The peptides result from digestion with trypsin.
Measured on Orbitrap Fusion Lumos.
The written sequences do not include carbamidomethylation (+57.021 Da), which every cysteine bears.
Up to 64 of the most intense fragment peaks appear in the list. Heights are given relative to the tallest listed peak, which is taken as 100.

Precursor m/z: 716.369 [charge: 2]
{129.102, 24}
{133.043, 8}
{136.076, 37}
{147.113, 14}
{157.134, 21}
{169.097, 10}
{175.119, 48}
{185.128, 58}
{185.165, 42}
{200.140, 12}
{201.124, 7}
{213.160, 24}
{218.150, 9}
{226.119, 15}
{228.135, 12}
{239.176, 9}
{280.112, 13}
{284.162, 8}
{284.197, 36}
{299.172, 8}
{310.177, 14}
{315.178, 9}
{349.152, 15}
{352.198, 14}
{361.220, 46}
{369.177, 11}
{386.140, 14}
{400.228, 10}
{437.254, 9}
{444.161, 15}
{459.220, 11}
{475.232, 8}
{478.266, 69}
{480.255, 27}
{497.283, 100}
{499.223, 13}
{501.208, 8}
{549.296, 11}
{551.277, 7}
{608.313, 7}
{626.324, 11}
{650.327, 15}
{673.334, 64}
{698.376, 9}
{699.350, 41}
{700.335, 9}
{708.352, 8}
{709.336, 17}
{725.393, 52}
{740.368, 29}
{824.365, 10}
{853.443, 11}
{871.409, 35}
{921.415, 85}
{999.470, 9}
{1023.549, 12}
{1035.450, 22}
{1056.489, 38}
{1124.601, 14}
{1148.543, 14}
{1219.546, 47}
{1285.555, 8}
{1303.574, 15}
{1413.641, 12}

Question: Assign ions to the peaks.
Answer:
y8: 921.415
y4: 478.266
b2: 185.128
Y immonium: 136.076
b3: 284.197
y1-H2O: 129.102
y9: 1035.450
a2: 157.134
y6: 709.336
y2: 310.177
y10: 1148.543
y1: 147.113
y7: 824.365
C(cam) immonium: 133.043

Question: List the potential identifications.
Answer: ALVINPDCAPAYK
How sure: confident, 99%

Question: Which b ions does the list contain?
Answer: b2 and b3.

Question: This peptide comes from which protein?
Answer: STI1 domain-containing protein (g.40124, A0A1B6GES9, Cuerna arida), residues 171 to 183.